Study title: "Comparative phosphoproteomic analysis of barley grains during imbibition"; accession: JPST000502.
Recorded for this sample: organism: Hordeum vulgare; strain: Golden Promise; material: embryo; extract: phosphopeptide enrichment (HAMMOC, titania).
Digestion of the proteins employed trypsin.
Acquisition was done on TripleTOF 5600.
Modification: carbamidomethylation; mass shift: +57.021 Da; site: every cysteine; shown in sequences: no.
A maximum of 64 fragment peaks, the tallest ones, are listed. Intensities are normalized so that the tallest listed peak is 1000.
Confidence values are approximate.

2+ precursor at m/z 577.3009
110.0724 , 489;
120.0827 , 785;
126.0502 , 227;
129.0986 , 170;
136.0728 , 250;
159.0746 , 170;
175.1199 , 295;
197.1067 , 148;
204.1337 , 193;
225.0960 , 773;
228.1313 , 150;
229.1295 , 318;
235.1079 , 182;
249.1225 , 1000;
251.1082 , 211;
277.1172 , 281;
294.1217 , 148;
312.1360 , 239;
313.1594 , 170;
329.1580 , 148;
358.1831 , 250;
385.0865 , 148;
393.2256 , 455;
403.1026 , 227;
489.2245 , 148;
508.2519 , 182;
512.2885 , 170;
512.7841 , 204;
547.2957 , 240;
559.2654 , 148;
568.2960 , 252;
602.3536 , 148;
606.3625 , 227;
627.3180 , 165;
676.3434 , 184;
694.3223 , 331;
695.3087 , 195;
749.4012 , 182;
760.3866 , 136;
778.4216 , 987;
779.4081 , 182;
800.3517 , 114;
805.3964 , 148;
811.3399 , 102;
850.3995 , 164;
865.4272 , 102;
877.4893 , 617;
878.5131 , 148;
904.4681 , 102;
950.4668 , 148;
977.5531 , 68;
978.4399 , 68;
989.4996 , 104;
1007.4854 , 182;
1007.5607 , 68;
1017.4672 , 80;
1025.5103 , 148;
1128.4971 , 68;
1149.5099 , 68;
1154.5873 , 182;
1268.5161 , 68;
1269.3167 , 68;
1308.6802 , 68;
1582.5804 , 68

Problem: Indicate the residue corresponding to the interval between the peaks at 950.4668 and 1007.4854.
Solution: The spacing of 57.0186 matches glycine (G), whose residue mass is 57.0215.

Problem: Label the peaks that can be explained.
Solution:
120.0827,immonium F
204.1337,y2
249.1225,a2
277.1172,b2
329.1580,internal-GDR
358.1831,b3-H2O
512.7841,y9 2+
568.2960,p-H2O 2+
606.3625,y5
778.4216,y7
877.4893,y8
950.4668,b8
989.4996,b9-H2O
1007.4854,b9

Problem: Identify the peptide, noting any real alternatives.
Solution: EFVGDRFVGK
Assignment confidence: strong, 95%

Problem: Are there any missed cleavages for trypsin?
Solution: Missed cleavages: 1; C-terminal to R6.